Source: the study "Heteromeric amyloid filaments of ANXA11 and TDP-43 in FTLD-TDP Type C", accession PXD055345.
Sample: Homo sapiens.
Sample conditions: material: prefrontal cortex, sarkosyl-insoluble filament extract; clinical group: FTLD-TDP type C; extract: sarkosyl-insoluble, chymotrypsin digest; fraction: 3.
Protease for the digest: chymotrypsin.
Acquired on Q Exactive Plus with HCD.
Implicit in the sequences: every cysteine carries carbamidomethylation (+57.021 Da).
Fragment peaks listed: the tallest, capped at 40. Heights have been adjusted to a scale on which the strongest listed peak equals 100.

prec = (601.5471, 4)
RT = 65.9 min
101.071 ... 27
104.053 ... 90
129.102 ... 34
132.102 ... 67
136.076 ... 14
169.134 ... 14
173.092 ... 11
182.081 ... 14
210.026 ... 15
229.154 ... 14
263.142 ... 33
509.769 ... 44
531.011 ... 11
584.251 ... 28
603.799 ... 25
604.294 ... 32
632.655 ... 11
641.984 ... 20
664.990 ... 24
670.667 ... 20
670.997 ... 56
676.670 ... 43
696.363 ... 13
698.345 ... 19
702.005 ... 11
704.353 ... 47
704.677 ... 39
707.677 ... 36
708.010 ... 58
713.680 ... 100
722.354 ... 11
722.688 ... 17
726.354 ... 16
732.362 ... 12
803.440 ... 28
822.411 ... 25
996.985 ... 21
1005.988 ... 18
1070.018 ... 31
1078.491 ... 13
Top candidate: SSSKRMNTGEKTTMRDLSQML via the M+2 peak
Certainty: high, 90%
Modified residues: none
Chemical formula: C95H169N31O35S3
Calculated mass: 2400.1559 Da
Intensity explained: 46%
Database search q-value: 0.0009
Protein's organism: Homo sapiens
Measured neutral mass: 2402.159 Da (M+2 peak)
Stretches of unproven order: S1-E10, T12-D16
Ions assigned:
- 101.071: imm Q
- 104.053: imm M
- 132.102: y1
- 263.142: y2
- 603.799: b11(2+)
- 604.294: b16(3+)
- 641.984: b17(3+)
- 670.997: b18(3+)
- 713.680: b19(3+)
- 996.985: b18-H2O(2+)
- 1005.988: b18(2+)
- 1070.018: b19(2+)
- 1078.491: b10